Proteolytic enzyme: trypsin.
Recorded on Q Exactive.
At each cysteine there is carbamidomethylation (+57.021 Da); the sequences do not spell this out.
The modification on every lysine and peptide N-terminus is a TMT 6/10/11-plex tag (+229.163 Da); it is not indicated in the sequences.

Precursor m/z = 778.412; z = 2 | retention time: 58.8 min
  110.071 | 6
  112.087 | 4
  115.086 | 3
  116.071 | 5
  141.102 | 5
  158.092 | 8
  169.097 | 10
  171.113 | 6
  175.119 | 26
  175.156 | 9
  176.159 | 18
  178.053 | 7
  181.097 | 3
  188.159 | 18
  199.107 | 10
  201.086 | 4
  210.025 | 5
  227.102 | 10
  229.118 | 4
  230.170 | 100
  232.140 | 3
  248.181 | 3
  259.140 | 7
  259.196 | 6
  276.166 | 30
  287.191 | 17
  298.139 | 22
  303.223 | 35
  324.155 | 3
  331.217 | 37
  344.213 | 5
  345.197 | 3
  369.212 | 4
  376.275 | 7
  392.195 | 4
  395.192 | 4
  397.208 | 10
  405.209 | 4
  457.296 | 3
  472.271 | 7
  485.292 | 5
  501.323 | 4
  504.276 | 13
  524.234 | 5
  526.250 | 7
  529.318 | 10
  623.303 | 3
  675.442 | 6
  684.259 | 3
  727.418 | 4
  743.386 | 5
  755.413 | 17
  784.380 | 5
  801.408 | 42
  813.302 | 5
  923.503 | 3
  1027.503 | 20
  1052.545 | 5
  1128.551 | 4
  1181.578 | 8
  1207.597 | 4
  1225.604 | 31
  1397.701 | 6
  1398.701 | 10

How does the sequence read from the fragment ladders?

Neutral mass 1554.809 Da (precursor m/z 778.412, 2+).

y ions, from the C-terminus, starting at water plus a proton (19.018):
y1 175.119: +156.101 = R
y2 276.166: +101.047 = T
y3 405.209: +129.043 = E
y4 504.276: +99.067 = V
y(n) 801.408: +297.132 = a stretch that the mass alone does not identify
y(n) 1027.503: +226.095 = a gap that may be E + P (this step gives no order)
y(n) 1128.551: +101.048 = T
y(n) 1225.604: +97.053 = P
Step from the final y ion to the whole peptide (MH+): 330.21 = T with the terminal +229.16

b series, read from the N-terminus, beginning at a proton (1.007):
b1 331.217: +330.210 = T with the terminal +229.16
b3 529.318: +198.101 = a gap that may be P + T (this step gives no order)
b5 755.413: +226.095 = a gap that may be E + P (this step gives no order)
b7 923.503: +168.090 = a gap that may be A + P (this step gives no order)
b8 1052.545: +129.042 = E

These steps get as far as TPT<gap 226.095><gap 168.090>EVETR, leaving the gaps open.

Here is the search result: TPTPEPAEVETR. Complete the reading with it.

PE weighs 226.095, for the gap of 226.095.
PA weighs 168.090, for the gap of 168.090.
Its calculated mass is 1554.809 Da, and the precursor gives 1554.809.

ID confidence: 99%
Marked peaks: whole tag 230.170 | y7 801.408 | b1 331.217 | a1 303.223 | y11 1225.604 | y2 276.166 | y1 175.119 | EPA internal 298.139 | y9 1027.503 | b5 755.413 | y4 504.276 | PA internal 169.097 | b3 529.318 | PE internal 227.102 | PAEV internal 397.208 | PT internal 199.107 | y1-NH3 158.092 | PAEVE internal 526.250 | y2-NH3 259.140 | PT-CO internal 171.113 | PA-CO internal 141.102 | y7-NH3 784.380 | b8 1052.545 | PEPAE internal 524.234 | EV internal 229.118 | a5 727.418 | a3 501.323 | y3 405.209 | y10 1128.551 | y11-H2O 1207.597 | immonium R-NH3 112.087 | AE internal 201.086 | PEPA internal 395.192 | PEP internal 324.155 | PEPAEV internal 623.303 | PT-H2O internal 181.097 | b7 923.503